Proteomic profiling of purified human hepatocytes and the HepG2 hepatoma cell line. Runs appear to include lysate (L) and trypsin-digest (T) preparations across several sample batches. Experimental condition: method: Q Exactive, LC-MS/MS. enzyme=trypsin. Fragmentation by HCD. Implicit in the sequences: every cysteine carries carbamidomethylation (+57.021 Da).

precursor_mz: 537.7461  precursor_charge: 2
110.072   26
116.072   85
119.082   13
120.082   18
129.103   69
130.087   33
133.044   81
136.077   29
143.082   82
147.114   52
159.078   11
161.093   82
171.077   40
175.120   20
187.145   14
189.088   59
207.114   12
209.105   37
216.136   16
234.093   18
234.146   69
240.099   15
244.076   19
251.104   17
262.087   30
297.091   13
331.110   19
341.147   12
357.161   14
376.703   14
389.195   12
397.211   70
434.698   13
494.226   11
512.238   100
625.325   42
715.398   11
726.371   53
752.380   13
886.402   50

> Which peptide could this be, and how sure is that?
#1 STCTIN(deam)YSK [0.99]

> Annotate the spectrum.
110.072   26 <?>
116.072   85 <?>
119.082   13 <?>
120.082   18 <?>
129.103   69 <y1-H2O>
130.087   33 <y1-NH3>
133.044   81 <imm(C(cam))>
136.077   29 <imm(Y)>
143.082   82 <?>
147.114   52 <y1>
159.078   11 <?>
161.093   82 <a2>
171.077   40 <b2-H2O>
175.120   20 <?>
187.145   14 <?>
189.088   59 <b2>
207.114   12 <?>
209.105   37 <?>
216.136   16 <y2-H2O>
234.093   18 <int. TC-CO>
234.146   69 <y2>
240.099   15 <?>
244.076   19 <int. TC-H2O>
251.104   17 <int. YS>
262.087   30 <int. TC>
297.091   13 <?>
331.110   19 <b3-H2O>
341.147   12 <?>
357.161   14 <?>
376.703   14 <?>
389.195   12 <?>
397.211   70 <y3>
434.698   13 <y7-H2O++>
494.226   11 <y8++>
512.238   100 <y4>
625.325   42 <y5>
715.398   11 <?>
726.371   53 <y6>
752.380   13 <?>
886.402   50 <y7>

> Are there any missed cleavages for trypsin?
Zero missed sites.

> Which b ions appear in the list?
b2.

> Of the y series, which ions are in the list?
y1, y2, y3, y4, y5, y6, y7 and y8.